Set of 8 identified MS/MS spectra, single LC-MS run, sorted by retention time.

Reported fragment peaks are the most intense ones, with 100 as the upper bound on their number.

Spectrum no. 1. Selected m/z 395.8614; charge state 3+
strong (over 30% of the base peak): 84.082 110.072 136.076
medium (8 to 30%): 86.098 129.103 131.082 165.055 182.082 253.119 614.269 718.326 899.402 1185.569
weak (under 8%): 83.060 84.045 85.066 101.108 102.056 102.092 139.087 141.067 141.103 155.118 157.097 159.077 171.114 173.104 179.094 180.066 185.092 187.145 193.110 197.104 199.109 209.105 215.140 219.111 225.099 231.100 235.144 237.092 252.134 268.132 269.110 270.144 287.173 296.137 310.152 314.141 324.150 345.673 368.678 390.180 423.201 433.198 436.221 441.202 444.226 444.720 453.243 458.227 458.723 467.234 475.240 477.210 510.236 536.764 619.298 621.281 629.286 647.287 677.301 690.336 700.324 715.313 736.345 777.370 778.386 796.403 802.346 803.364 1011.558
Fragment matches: 182.08 = y1, 253.12 = y2, 390.18 = y3, 477.21 = y4, 614.27 = y5, 715.31 = y6, 802.35 = y7, 899.40 = y8, 324.15 = y9^3+, 287.17 = b3, 796.40 = b8, 467.23 = b9^2+, 441.20 = y8-H2O^2+, 199.11 = b2-NH3, 270.14 = b3-NH3, 453.24 = b5-H2O, 778.39 = b8-H2O, 458.23 = b9-H2O^2+, 458.72 = b9-NH3^2+, 101.11 = a1, 1185.57 = p, 296.14 = int(SHA), 423.20 = int(PSTH), 433.20 = int(HSHA), 510.24 = int(PSTHS), 647.29 = int(PSTHSH), 84.08 = imm(K-NH3), 110.07 = imm(H), 136.08 = imm(Y)
Rank 1: KSAPSTHSHAY [0.99]
Share of listed intensity explained: 65%
Order not shown by the fragments: K1-S2

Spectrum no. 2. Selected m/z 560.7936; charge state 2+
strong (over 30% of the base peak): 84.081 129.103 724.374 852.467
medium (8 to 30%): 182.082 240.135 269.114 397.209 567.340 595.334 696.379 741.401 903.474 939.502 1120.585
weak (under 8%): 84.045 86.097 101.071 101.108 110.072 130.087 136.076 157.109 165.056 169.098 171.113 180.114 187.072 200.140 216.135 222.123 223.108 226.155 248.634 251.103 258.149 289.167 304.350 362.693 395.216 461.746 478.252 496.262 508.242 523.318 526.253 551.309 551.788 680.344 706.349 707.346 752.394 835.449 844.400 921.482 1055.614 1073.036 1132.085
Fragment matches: 182.08 = y1, 269.11 = y2, 397.21 = y3, 526.25 = y4, 395.22 = b3, 496.26 = b4, 248.63 = b4^2+, 595.33 = b5, 724.37 = b6, 362.69 = b6^2+, 852.47 = b7, 939.50 = b8, 251.10 = y2-H2O, 508.24 = y4-H2O, 478.25 = b4-H2O, 289.17 = b5-H2O^2+, 707.35 = b6-NH3, 835.45 = b7-NH3, 461.75 = b8-NH3^2+, 567.34 = a5, 696.38 = a6, 551.79 = p-H2O^2+, 216.14 = int(KS), 84.05 = imm(E-H2O), 84.08 = imm(K-NH3), 101.11 = imm(K), 110.07 = imm(H), 136.08 = imm(Y)
Rank 1: RTHTVEKSY [0.99]
Share of listed intensity explained: 59%
Order not shown by the fragments: R1-H3

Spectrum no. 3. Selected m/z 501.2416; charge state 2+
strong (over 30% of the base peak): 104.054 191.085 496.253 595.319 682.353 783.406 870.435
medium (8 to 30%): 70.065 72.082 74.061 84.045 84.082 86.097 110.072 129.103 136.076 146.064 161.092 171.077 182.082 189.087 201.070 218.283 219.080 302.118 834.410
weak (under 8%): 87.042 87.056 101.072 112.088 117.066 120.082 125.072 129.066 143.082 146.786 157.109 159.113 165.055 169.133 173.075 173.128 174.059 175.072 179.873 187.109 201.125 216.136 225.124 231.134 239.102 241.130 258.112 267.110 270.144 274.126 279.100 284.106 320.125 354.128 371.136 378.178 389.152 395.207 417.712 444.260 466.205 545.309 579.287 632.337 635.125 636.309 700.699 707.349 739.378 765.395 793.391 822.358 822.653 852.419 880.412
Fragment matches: 182.08 = y1, 239.10 = y2, 395.21 = y3, 496.25 = y4, 595.32 = y5, 682.35 = y6, 783.41 = y7, 870.44 = y8, 219.08 = b2, 320.13 = b3, 378.18 = y3-NH3, 765.40 = y7-H2O, 852.42 = y8-H2O, 201.07 = b2-H2O, 302.12 = b3-H2O, 389.15 = b4-H2O, 191.09 = a2, 159.11 = int(SV-CO), 161.09 = int(ST-CO), 171.08 = int(ST-H2O), 173.13 = int(VT-CO), 187.11 = int(SV), 189.09 = int(ST), 201.13 = int(VT), 444.26 = int(SVTR), 72.08 = imm(V), 74.06 = imm(T), 104.05 = imm(M), 112.09 = imm(R-NH3), 136.08 = imm(Y)
Rank 1: MSTSVTRGY [0.99]
Share of listed intensity explained: 73%
Order not shown by the fragments: none

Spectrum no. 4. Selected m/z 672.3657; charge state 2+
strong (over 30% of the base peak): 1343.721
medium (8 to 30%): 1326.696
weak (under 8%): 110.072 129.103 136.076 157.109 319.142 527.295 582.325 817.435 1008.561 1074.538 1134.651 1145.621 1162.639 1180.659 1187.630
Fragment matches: 319.14 = y2, 817.44 = y7, 1074.54 = y10, 1187.63 = y11, 527.30 = b5, 1162.64 = b11, 1008.56 = b10-NH3, 1145.62 = b11-NH3, 1134.65 = a11, 1343.72 = p, 110.07 = imm(H), 136.08 = imm(Y)
Rank 1: RIAGEASRLAHY [0.90]
Share of listed intensity explained: 85%
Order not shown by the fragments: A3-E5, A6-A10

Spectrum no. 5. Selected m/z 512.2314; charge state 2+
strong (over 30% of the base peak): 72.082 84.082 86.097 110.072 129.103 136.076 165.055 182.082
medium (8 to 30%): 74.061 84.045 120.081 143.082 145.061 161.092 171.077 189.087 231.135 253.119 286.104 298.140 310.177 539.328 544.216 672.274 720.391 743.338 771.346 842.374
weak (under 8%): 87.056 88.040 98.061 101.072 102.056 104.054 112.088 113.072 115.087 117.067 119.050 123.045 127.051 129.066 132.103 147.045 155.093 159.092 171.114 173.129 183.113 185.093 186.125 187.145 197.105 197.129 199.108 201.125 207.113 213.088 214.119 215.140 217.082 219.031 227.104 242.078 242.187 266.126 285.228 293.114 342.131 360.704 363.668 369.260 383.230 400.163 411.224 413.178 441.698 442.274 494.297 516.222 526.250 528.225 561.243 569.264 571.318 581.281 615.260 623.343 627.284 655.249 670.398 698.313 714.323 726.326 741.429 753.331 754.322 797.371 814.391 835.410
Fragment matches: 182.08 = y1, 253.12 = y2, 145.06 = b2, 544.22 = b5, 672.27 = b6, 771.35 = b7, 842.37 = b8, 127.05 = b2-H2O, 242.08 = b3-H2O, 655.25 = b6-NH3, 753.33 = b7-H2O, 754.32 = b7-NH3, 413.18 = b8-NH3^2+, 117.07 = a2, 516.22 = a5, 814.39 = a8, 400.16 = int(DFH), 528.23 = int(DFHQ), 72.08 = imm(V), 84.05 = imm(Q-NH3), 88.04 = imm(D), 101.07 = imm(Q), 110.07 = imm(H), 120.08 = imm(F), 136.08 = imm(Y)
Rank 1: GSDFHQVAY [0.98]
Share of listed intensity explained: 42%
Order not shown by the fragments: G1-S2, D3-H5

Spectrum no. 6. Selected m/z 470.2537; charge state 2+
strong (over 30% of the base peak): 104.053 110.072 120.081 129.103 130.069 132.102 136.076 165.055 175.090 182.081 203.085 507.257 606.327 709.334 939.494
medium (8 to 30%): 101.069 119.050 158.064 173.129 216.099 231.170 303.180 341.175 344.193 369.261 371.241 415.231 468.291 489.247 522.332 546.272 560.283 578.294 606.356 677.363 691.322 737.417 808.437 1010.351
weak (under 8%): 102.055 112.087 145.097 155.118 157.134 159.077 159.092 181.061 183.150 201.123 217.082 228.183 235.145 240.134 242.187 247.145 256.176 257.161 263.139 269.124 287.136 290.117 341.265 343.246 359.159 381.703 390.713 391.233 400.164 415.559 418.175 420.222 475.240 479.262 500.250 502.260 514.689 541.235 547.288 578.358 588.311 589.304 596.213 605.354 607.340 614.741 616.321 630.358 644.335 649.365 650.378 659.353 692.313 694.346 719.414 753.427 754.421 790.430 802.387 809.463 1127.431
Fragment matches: 132.10 = y1, 231.17 = y2, 522.33 = y4, 737.42 = y6, 203.09 = b2, 290.12 = b3, 418.18 = b4, 546.27 = b5, 709.33 = b6, 719.41 = y6-H2O, 400.16 = b4-H2O, 691.32 = b6-H2O, 692.31 = b6-NH3, 175.09 = a2, 939.49 = p, 269.12 = int(ASQ-H2O), 287.14 = int(ASQ), 344.19 = int(SQK), 391.23 = int(KYV), 415.23 = int(ASQK), 420.22 = int(QKY), 507.26 = int(SQKY), 101.07 = imm(Q), 104.05 = imm(M), 136.08 = imm(Y)
Rank 1: MASQKYVL [0.99]
Share of listed intensity explained: 44%
Order not shown by the fragments: M1-A2

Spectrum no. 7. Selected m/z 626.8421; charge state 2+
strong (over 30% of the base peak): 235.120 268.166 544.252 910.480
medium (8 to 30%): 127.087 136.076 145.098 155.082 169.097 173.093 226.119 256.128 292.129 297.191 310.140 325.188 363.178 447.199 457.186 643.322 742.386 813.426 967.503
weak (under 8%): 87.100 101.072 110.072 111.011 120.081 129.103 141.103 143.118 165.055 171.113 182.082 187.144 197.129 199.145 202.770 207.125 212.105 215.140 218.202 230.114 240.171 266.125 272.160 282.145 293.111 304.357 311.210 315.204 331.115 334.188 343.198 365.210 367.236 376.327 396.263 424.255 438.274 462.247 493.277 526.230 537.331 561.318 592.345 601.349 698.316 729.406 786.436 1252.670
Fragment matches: 182.08 = y1, 310.14 = y2, 447.20 = y3, 544.25 = y4, 643.32 = y5, 742.39 = y6, 813.43 = y7, 910.48 = y8, 967.50 = y9, 173.09 = b2, 343.20 = b4, 292.13 = y2-H2O, 293.11 = y2-NH3, 155.08 = b2-H2O, 268.17 = b3-H2O, 325.19 = b4-H2O, 493.28 = b6-H2O, 592.35 = b7-H2O, 145.10 = a2, 315.20 = a4, 1252.67 = p, 141.10 = int(PA-CO), 143.12 = int(LG-CO), 169.10 = int(PA), 171.11 = int(LG), 187.14 = int(TL-CO), 197.13 = int(VP), 199.15 = int(VV), 207.13 = int(PH-CO), 215.14 = int(TL), 226.12 = int(GPA), 235.12 = int(PH), 266.13 = int(HQ), 272.16 = int(TLG), 334.19 = int(VPH), 363.18 = int(PHQ), 367.24 = int(PAVV), 462.25 = int(VPHQ), 601.35 = int(PAVVPH), 101.07 = imm(Q), 110.07 = imm(H), 136.08 = imm(Y)
Rank 1: ATLGPAVVPHQY [0.99]
Share of listed intensity explained: 84%
Order not shown by the fragments: A1-T2

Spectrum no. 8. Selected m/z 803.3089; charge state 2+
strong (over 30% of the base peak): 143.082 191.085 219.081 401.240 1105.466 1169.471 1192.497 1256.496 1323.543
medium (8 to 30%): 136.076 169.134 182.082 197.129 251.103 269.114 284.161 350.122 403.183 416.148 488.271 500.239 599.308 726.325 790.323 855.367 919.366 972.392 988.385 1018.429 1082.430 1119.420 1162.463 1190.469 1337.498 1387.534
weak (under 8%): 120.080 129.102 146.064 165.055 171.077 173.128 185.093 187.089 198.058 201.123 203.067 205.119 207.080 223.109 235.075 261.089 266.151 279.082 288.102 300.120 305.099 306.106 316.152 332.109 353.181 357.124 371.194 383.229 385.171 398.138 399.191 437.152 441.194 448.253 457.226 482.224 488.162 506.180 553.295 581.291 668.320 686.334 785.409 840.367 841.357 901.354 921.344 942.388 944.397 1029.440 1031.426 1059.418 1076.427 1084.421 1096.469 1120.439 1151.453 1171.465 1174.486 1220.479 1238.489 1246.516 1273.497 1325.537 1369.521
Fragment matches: 182.08 = y1, 269.11 = y2, 416.15 = y3, 790.32 = y6, 919.37 = y7, 1082.43 = y8, 1169.47 = y9, 1256.50 = y10, 1387.53 = y11, 219.08 = b2, 350.12 = b3, 437.15 = b4, 972.39 = b8, 1059.42 = b9, 1190.47 = b10, 1337.50 = b11, 251.10 = y2-H2O, 398.14 = y3-H2O, 726.33 = y6-CH4SO, 855.37 = y7-CH4SO, 901.35 = y7-H2O, 1018.43 = y8-CH4SO, 1105.47 = y9-CH4SO, 1151.45 = y9-H2O, 1192.50 = y10-CH4SO, 1238.49 = y10-H2O, 1323.54 = y11-CH4SO, 1369.52 = y11-H2O, 332.11 = b3-H2O, 506.18 = b5-H2O, 1273.50 = b11-CH4SO, 191.09 = a2, 944.40 = a8, 1031.43 = a9, 1162.46 = a10, 207.08 = int(M(ox)S-CO), 235.08 = int(M(ox)S), 279.08 = int(MM(ox)), 136.08 = imm(Y)
Rank 1: SMMSSYERSMM(ox)SY [0.99]
Share of listed intensity explained: 66%
Order not shown by the fragments: S1-M2

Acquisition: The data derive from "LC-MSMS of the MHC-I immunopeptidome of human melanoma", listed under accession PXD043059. The sample was taken from Homo sapiens. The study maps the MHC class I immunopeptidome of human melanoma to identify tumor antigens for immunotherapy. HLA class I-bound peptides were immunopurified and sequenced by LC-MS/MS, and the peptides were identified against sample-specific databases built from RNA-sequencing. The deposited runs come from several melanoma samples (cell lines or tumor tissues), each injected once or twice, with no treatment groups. Sample conditions: extract: MHC class I immunoprecipitated peptides. Protease treatment was omitted before the peptides were measured. Which instrument? orbitrap.